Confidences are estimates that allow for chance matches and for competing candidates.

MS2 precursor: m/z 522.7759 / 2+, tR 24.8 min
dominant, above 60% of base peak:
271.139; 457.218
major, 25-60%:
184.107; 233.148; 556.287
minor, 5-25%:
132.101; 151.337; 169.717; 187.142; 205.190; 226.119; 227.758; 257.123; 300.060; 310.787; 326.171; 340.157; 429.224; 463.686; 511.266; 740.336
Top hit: [+57.0215]-VNWVQQTL
Conf.: 75%
Could also be: something unlisted (prob. 25%)
Neutral mass: 1043.537 Da
Peak identities:
y1+	132.101
y2+	233.148
internal QQ	257.123
b2+	271.139
a3+	429.224
b3+	457.218
b4+	556.287

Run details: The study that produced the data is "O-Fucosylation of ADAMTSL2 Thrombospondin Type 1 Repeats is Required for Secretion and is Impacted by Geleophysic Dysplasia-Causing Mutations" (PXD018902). Sample organism: Mus musculus. The digest was prepared with chymotrypsin. Precursors were fragmented using HCD; instrument: Q Exactive.